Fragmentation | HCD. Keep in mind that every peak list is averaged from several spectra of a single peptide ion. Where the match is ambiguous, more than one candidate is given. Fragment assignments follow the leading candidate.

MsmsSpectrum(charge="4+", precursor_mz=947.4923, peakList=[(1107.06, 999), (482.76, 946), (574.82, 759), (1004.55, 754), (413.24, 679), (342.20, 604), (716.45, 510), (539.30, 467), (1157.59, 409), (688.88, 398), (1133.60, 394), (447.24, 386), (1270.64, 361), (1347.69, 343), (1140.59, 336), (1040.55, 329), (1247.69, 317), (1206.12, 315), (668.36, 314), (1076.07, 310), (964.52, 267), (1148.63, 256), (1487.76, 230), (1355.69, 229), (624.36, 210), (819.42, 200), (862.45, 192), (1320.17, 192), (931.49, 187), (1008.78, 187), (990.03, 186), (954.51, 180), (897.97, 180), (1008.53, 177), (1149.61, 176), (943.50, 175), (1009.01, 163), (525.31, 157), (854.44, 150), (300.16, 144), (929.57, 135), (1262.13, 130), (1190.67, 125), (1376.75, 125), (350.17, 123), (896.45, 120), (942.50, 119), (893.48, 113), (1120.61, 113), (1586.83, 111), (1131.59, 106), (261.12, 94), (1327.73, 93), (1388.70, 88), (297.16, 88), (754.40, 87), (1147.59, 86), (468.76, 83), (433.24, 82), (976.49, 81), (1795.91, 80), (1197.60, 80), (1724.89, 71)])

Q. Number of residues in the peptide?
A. 33 residues in total.

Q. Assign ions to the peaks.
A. 716.45 is y6+; 929.57 is y8+; 1190.67 is y10+; 1327.73 is y11+; 1487.76 is y12+; 1586.83 is y13+; 862.45 is y14++; 897.97 is y15++; 954.51 is y16++; 990.03 is y17++; 1040.55 is y18++; 1076.07 is y19++; 1140.59 is y20++; 1206.12 is y21++; 1270.64 is y22++; 1320.17 is y23++; 1355.69 is y24++; 668.36 is b5+; 893.48 is b7+; 447.24 is b7++; 964.52 is b8+; 482.76 is b8++; 539.30 is b9++; 1148.63 is b10+; 574.82 is b10++; 624.36 is b11++; 1376.75 is b12+; 688.88 is b12++; 754.40 is b13++; 854.44 is b15++; 1197.60 is y21-NH3++; 1262.13 is y22-NH3++; 896.45 is b16-NH3++; 297.16 is PQA internal; 300.16 is AVE internal; 413.24 is IAVE internal; 1149.61 is b10+ 13C

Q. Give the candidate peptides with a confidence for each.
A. IRHNFPQAIAVEMEATAIAHVC(cam)HNFNVPFVVVR [very high]

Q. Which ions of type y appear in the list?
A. y6, y8, y10, y11, y12, y13, y14, y15, y16, y17, y18, y19, y20, y21, y22, y23 and y24.

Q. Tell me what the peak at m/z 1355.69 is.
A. It is y24++ at m/z 1355.69: the last 24 residues (AVEMEATAIAHVCHNFNVPFVVVR), charge 2+.

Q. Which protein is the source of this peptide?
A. 5'-methylthioadenosine/S-adenosylhomocysteine nucleosidase (mtnN, P0AF12), residues 161 to 193.

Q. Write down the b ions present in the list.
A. b5, b7, b8, b9, b10, b11, b12, b13 and b15.